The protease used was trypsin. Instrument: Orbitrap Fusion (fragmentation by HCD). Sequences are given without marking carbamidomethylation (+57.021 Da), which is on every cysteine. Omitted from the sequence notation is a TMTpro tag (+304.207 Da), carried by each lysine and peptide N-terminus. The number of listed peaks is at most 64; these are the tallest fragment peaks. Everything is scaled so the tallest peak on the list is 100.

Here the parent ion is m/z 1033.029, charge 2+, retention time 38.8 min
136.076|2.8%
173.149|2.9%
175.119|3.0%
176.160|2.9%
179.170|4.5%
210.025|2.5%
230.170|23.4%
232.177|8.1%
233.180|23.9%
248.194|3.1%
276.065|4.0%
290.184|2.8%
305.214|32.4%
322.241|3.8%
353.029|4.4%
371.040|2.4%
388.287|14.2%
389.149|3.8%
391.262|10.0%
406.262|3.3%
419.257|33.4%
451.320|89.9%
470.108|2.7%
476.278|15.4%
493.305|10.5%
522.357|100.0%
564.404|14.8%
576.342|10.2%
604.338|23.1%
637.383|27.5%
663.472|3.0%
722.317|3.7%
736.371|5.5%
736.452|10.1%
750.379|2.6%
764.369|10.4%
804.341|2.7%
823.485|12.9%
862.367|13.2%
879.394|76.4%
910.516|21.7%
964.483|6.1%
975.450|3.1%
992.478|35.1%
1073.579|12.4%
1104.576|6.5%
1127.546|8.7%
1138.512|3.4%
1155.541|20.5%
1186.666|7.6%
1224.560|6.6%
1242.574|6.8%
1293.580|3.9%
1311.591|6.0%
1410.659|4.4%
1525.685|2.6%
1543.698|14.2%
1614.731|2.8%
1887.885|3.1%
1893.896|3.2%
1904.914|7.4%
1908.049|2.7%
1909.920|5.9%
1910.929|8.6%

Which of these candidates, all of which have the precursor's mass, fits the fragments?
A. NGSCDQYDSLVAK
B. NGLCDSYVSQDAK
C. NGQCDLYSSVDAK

Answer: C, NGQCDLYSSVDAK. Matched b and y ions by option: 6 for A, 7 for B and 18 for C.

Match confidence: 0.99
Peak assignments:
  136.08 imm. Y
  276.07 int CD
  305.21 whole tag
  389.15 int CDL
  391.26 a1
  419.26 b1
  451.32 y1
  476.28 b2
  522.36 y2
  576.34 a3
  604.34 b3
  637.38 y3
  736.37 a4
  736.45 y4
  764.37 b4
  823.49 y5
  862.37 b5-NH3
  879.39 b5
  910.52 y6
  964.48 a6
  975.45 b6-NH3
  992.48 b6
  1073.58 y7
  1127.55 a7
  1138.51 b7-NH3
  1155.54 b7
  1186.67 y8
  1224.56 b8-H2O
  1242.57 b8
  1311.59 b9-H2O
  1410.66 b10-H2O
  1525.69 b11-H2O
  1543.70 b11
  1614.73 b12